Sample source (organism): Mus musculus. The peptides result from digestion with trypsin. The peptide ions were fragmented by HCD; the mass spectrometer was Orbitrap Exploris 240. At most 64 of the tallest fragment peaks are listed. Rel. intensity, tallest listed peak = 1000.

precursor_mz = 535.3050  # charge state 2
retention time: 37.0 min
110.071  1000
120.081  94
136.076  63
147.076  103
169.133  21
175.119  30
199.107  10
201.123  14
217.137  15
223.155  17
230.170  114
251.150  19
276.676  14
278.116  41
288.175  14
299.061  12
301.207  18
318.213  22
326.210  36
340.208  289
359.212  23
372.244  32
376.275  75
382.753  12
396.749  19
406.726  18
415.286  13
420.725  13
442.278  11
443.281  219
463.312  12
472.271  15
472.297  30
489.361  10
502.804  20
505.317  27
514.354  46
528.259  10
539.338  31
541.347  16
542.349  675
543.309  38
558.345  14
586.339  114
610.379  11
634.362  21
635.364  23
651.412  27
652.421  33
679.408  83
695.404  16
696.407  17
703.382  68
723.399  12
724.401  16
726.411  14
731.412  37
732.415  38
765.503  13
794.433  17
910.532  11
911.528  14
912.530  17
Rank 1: (tmt)-AAAVHLMQ
Est. probability: 98%
Modifications: a TMT 6/10/11-plex tag on the N-terminus
Precursor error: +0.1 ppm
From protein: Tetratricopeptide repeat protein 38 (Ttc38, A3KMP2)
Observed mass: 1068.595 Da
Order taken from the database: none
Peak annotations: 147.076 (y1), 278.116 (y2), 528.259 (y4), 301.207 (b1), 372.244 (b2), 443.281 (b3), 542.349 (b4), 679.408 (b5), 340.208 (b5++), 396.749 (b6++), 415.286 (a3), 514.354 (a4), 651.412 (a5), 223.155 (internal HL-CO), 251.150 (internal HL), 110.071 (imm(H)), 230.170 (tag ion)